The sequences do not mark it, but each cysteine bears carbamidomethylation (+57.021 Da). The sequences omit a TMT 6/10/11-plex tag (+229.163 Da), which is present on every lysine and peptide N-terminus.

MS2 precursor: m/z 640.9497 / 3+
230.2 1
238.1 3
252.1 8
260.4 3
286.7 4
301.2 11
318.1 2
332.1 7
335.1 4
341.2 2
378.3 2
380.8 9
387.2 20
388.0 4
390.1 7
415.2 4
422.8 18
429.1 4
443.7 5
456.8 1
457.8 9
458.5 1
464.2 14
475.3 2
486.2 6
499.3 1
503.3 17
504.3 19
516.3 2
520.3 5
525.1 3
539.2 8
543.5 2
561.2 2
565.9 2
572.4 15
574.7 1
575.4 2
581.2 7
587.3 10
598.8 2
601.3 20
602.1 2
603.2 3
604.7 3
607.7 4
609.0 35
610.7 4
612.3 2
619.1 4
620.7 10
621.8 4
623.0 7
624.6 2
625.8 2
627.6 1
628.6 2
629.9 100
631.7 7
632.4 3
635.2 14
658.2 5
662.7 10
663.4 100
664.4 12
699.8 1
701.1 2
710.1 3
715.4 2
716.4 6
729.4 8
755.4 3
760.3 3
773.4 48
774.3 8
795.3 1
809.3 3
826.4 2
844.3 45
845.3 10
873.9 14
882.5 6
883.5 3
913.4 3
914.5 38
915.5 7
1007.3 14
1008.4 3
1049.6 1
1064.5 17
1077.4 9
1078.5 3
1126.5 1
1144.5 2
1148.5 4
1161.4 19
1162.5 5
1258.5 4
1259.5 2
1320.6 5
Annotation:
301.2: y4++
380.8: b4++
387.2: y6++
390.1: b1
422.8: y7++
457.8: b6++
464.2: y3
503.3: b2
504.3: y8++
572.4: y10-H2O++
581.2: y10++
601.3: y4
602.1: y4 M+1
620.7: y11-H2O++
629.9: y11++
635.2: p-H2O+++
663.4: b3
664.4: b3 M+1
716.4: y5
729.4: b11++
755.4: y6-H2O
760.3: b4
773.4: y6
774.3: y6 M+1
809.3: b12++
844.3: y7
845.3: y7 M+1
873.9: b13++
914.5: b6
915.5: b6 M+1
1007.3: y8
1008.4: y8 M+1
1064.5: y9
1077.4: b7
1078.5: b7 M+1
1148.5: b8
1161.4: y10
1162.5: y10 M+1
1258.5: y11
1259.5: y11 M+1
1320.6: b10
Interpretation: CICPPGYAGDHCER 99%
Modified residues: only the fixed ones | Elemental formula: C76[13C]4H122N23[15N]O25S3 | Theoretical neutral mass: 1919.8280 Da | Intensity explained: 75% | Backbone bonds with an ion: 13 of 13 | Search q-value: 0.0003 | Taxon: Homo sapiens | Residues the ladder does not order: none

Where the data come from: Taxon: Homo sapiens. The protease here was trypsin. Mass spectrometer Orbitrap Fusion Lumos, fragmentation CID. Fragment masses are of low resolution, good to about 0.5 m/z.